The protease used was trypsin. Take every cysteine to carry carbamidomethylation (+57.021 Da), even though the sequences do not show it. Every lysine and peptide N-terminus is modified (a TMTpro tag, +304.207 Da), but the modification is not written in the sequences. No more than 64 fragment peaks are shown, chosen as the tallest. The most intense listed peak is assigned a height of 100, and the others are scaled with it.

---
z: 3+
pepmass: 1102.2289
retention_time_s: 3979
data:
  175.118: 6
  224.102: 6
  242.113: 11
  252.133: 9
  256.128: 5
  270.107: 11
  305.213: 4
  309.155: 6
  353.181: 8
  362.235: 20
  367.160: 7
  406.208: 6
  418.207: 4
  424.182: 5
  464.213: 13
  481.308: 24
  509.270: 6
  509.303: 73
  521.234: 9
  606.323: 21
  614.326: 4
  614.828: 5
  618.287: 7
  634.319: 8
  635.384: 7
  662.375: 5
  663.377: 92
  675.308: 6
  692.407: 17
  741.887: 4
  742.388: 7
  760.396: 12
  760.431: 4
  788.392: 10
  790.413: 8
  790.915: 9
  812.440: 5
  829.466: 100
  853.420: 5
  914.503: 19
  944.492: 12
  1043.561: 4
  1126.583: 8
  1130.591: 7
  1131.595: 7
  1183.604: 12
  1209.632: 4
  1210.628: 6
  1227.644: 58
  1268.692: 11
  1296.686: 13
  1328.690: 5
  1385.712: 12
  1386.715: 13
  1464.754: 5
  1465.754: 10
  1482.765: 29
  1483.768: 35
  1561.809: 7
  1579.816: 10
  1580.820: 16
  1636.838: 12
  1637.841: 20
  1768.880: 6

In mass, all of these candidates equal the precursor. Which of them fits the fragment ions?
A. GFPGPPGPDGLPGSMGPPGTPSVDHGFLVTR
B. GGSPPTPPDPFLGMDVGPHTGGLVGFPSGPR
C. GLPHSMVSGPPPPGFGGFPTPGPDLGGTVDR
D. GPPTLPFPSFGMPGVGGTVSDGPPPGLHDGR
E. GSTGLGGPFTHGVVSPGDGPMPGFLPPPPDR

A

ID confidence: 99%
Assigned peaks:
mz,ion
829.466,y7
663.377,b4
509.303,b2
1227.644,y11
1483.768,y14 isotope
1482.765,y14
481.308,a2
362.235,b1
1637.841,y16 isotope
914.503,b7
692.407,y6
1580.820,y15 isotope
1296.686,b11
464.213,int. PPGPD
1386.715,y13 isotope
1385.712,y13
1183.604,b10
944.492,y8
1636.838,y16
1268.692,a11
242.113,int. PGS
270.107,int. GPD
1579.816,y15
521.234,int. PPGPDG
790.915,y15^2+ isotope
252.133,int. PGP
1126.583,b9
790.413,y15^2+
353.181,int. PPGT
635.384,y5
367.160,int. PGPD
742.388,y14^2+ isotope
1131.595,y10 isotope
1561.809,y15-18
1130.591,y10
224.102,int. PGS-18
1210.628,y11-17
175.118,y1
406.208,int. PGPPG
309.155,int. GPPG
614.828,y11^2+ isotope
1328.690,y12
424.182,int. PGPDG
256.128,int. PGT
1464.754,y14-18
812.440,y7-17
1209.632,y11-18
305.213,intact tag
614.326,y11^2+
760.431,b5
741.887,y14^2+
1043.561,y9